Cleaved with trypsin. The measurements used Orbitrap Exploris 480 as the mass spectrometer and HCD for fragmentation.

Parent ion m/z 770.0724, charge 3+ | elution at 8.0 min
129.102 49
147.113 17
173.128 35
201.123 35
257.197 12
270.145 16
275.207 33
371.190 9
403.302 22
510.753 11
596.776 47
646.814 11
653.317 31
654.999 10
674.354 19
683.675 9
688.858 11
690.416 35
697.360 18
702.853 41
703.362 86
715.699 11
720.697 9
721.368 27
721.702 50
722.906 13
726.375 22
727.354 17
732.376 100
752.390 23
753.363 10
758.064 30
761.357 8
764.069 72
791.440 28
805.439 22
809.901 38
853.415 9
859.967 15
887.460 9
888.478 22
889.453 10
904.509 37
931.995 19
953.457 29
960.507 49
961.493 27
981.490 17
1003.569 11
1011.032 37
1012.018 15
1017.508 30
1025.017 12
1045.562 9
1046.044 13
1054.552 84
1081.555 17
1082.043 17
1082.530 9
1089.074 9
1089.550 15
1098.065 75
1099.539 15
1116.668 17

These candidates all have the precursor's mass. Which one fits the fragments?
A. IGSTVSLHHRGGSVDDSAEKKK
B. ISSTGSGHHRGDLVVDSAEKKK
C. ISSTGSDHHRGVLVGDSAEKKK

Result: B, ISSTGSGHHRGDLVVDSAEKKK. Matches among the b and y ions: 13 for A, 28 for B and 19 for C.

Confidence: 99%
Labelled peaks: y1 = 147.113; y2 = 275.207; y3 = 403.302; y6 = 690.416; y7 = 805.439; y8 = 904.509; y9 = 1003.569; y10 = 1116.668; y13++ = 722.906; y14++ = 791.440; y15++ = 859.967; y16++ = 888.478; y17++ = 931.995; y18++ = 960.507; y19++ = 1011.032; y19+++ = 674.354; y20++ = 1054.552; y20+++ = 703.362; y21++ = 1098.065; y21+++ = 732.376; b2 = 201.123; b10++ = 510.753; b12++ = 596.776; b13++ = 653.317; b14++ = 702.853; b15++ = 752.390; b16++ = 809.901; b17++ = 853.415; b19++ = 953.457; b20++ = 1017.508; b21++ = 1081.555; y1-H2O = 129.102; y2-H2O = 257.197; y20-NH3++ = 1046.044; y21-NH3++ = 1089.550; b3-H2O = 270.145; b4-H2O = 371.190; a2 = 173.128; prec-H2O+++ = 764.069